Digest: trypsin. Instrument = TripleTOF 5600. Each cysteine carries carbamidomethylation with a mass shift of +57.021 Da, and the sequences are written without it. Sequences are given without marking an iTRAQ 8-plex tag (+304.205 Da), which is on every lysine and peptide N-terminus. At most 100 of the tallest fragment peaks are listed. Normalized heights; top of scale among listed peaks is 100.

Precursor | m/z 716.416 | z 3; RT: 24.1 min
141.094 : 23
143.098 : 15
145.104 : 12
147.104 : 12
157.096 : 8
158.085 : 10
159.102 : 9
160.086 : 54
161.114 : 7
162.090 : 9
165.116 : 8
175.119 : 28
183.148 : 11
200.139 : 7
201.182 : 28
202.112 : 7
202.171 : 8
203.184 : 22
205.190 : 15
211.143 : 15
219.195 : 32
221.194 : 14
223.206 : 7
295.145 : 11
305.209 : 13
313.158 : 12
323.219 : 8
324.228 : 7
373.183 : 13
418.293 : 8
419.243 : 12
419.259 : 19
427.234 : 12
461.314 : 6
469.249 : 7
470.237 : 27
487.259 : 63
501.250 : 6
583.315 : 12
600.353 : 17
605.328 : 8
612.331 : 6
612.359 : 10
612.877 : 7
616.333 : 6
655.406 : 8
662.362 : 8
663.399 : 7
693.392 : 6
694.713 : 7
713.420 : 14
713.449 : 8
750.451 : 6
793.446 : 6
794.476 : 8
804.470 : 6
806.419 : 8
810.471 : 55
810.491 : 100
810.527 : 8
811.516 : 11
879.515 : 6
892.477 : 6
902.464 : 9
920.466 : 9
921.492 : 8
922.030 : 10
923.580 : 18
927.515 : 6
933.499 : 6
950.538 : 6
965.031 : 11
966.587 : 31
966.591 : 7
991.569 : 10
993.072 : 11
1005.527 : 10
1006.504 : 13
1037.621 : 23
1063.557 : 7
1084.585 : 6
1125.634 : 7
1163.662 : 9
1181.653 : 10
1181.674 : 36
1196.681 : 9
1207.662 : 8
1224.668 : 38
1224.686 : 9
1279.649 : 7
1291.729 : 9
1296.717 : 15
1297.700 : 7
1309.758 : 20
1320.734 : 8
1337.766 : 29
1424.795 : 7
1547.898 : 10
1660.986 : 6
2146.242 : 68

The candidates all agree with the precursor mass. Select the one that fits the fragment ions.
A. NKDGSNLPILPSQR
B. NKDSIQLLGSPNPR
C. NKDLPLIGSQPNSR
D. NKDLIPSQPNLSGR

Option A. Match counts for b and y ions: 15 for A, 4 for B, 5 for C and 4 for D.

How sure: 99%
Ions assigned: 175.119 y(1) | 487.259 y(4) | 600.353 y(5) | 713.420 y(6) | 810.491 y(7) | 923.580 y(8) | 1037.621 y(9) | 1181.653 y(11) | 419.259 b(1) | 966.587 b(3) | 1224.686 b(6) | 1337.766 b(7) | 1547.898 b(9) | 1660.986 b(10) | 879.515 b(11) 2+ | 373.183 y(3)-NH3 | 469.249 y(4)-H2O | 470.237 y(4)-NH3 | 583.315 y(5)-NH3 | 793.446 y(7)-NH3 | 1163.662 y(11)-H2O | 1279.649 y(12)-NH3 | 1207.662 b(6)-NH3 | 1320.734 b(7)-NH3 | 1196.681 a(6) | 324.228 int(LPI)